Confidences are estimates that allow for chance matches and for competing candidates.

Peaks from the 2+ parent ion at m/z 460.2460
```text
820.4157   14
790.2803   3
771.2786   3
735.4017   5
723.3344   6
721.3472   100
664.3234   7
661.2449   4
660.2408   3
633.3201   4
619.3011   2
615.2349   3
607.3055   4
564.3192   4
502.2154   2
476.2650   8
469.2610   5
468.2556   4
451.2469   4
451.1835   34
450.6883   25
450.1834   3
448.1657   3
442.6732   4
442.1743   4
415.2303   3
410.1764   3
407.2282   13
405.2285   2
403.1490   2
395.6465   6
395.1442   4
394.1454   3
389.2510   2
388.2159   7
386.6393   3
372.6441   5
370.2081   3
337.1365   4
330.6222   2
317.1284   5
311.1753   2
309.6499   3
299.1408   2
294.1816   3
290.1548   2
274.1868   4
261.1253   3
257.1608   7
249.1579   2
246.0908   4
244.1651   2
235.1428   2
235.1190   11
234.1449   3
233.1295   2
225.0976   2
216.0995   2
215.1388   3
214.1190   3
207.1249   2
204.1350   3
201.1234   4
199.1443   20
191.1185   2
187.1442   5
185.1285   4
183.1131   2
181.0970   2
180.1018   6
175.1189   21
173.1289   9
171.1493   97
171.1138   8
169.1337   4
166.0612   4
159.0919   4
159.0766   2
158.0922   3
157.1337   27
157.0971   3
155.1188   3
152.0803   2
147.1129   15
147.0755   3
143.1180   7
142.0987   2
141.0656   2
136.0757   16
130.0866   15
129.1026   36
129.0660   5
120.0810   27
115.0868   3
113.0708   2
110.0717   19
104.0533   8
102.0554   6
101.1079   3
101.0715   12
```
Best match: VVGGMAMVR
Conf.: 99%
Other possibilities: nothing close
Calculated mass: 918.4779 Da | Precursor mass error: -0.5 ppm | Bond coverage: 8 of 8 | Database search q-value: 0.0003 | Taxon: Salmo salar
Fragment matches:
104.0533: immonium M
158.0922: y1-NH3+
171.1493: a2+
175.1189: y1+
199.1443: b2+
214.1190: int(VGG)
246.0908: int(GGM)
257.1608: y2-NH3+
274.1868: y2+
317.1284: int(GGMA)
405.2285: y3+
476.2650: y4+
607.3055: y5+
664.3234: y6+
721.3472: y7+
820.4157: y8+

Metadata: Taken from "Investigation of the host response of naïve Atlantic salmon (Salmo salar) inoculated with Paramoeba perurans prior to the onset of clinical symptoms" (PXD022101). In terms of species, the sample is from Salmo salar. Sample conditions: material: blood serum. The digest was prepared with trypsin. Measured on Q Exactive (HCD).